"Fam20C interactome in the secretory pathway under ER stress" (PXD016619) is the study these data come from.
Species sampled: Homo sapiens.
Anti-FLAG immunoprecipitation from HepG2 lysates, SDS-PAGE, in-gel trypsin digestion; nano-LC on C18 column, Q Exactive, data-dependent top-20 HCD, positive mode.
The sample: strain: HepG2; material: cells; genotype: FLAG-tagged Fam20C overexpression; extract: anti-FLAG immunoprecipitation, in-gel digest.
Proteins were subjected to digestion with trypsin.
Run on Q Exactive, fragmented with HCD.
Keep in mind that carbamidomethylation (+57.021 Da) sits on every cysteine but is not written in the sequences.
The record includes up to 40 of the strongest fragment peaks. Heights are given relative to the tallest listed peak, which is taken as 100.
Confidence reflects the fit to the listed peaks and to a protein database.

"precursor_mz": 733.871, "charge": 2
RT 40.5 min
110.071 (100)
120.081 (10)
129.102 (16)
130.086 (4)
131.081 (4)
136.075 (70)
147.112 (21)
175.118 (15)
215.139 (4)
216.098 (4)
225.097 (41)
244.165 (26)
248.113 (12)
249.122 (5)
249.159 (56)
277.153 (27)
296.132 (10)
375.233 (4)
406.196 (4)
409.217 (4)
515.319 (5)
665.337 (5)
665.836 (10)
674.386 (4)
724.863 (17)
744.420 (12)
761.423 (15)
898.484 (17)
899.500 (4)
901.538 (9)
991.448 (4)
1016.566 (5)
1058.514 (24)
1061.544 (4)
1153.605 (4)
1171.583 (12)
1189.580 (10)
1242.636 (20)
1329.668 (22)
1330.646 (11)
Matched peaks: y1 175.12; y3 375.23; y6 761.42; y7 898.48; y8 1058.51; y10 1242.64; y11 1329.67; y11(2+) 665.34; b2 225.10; b3 296.13; b4 409.22; precursor-18(2+) 724.86; imm H 110.07
Peptide: HSALCHSWLSLR (prob. 0.99)
Theoretical neutral mass: 1465.7249 Da; Intensity explained: 45%; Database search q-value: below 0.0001; Protein match: Nucleotidyltransferase MB21D2 (MB21D2, Q8IYB1); Taxon: Homo sapiens; Observed mass: 1465.727 Da